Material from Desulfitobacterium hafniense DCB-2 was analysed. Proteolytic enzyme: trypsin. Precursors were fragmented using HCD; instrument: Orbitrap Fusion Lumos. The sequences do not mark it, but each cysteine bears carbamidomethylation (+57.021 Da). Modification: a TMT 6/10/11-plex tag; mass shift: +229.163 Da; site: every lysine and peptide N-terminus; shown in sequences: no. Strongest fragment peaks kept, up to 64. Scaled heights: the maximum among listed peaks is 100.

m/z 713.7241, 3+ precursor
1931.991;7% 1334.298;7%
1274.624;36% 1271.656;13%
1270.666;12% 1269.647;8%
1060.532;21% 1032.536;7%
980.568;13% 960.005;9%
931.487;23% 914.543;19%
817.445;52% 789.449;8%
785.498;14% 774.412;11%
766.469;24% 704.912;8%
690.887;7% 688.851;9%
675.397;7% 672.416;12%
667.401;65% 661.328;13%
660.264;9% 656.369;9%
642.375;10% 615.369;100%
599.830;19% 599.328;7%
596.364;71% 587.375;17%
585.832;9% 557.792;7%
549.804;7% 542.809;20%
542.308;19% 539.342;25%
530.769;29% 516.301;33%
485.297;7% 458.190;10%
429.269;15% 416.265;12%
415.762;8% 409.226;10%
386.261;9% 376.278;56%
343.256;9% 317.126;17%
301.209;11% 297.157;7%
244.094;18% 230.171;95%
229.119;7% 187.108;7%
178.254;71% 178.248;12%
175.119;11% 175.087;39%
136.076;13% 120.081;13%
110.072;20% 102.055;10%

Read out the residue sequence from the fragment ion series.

Precursor record: m/z 713.7241 | charge 3+ | neutral mass 2138.150 Da.

y ladder, starting at 19.018 for water plus a proton, read from the C-terminus:
y1 376.278: +357.260 = K(+229.16)
y2 539.342: +163.064 = Y
y3 596.364: +57.022 = G
y4 667.401: +71.037 = A
y5 766.469: +99.068 = V
y7 980.568: +214.099 = a gap that could be D + V
MH+ exceeds the last y ion by 1158.59, corresponding to a gap, not read here

b ions, from the N-terminus, starting at a proton (1.007):
b1 301.209: +300.202 = A with the terminal +229.16
b2 429.269: +128.060 = Q
b3 516.301: +87.032 = S
b4 615.369: +99.068 = V
b? 817.445: +202.076 = a gap that could be A + M, or D + S, or T + T
b? 931.487: +114.042 = N
b? 1060.532: +129.045 = E
b? 1274.624: +214.092 = a gap that could be D + V

b 1060.532 plus y 980.568 differs from the neutral mass plus two protons by 99.07 = V
b 1274.624 plus y 980.568 differs from the neutral mass plus two protons by 115.03 = D
b 1274.624 plus y 766.469 differs from the neutral mass plus two protons by 99.07 = V

These steps get as far as AQSV[gap 202.076]NEVDVVAGYK, leaving the gaps open.

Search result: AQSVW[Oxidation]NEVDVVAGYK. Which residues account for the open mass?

202.076 = W[Oxidation] (calculated 202.074)
The peptide's calculated mass is 2138.141 Da.

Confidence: probable
Ions assigned:
* 615.369 = b(4)
* 230.171 = whole tag
* 596.364 = y(3)
* 667.401 = y(4)
* 376.278 = y(1)
* 817.445 = b(5)
* 1274.624 = b(9)
* 516.301 = b(3)
* 539.342 = y(2)
* 766.469 = y(5)
* 931.487 = b(6)
* 1060.532 = b(7)
* 244.094 = int(NE)
* 587.375 = a(4)
* 317.126 = int(W[Oxidation]N)
* 429.269 = b(2)
* 980.568 = y(7)
* 136.076 = imm Y
* 301.209 = b(1)
* 102.055 = imm E
* 458.190 = int(NEVD)
* 789.449 = a(5)
* 229.119 = int(EV)
* 1032.536 = a(7)
* 187.108 = int(SV)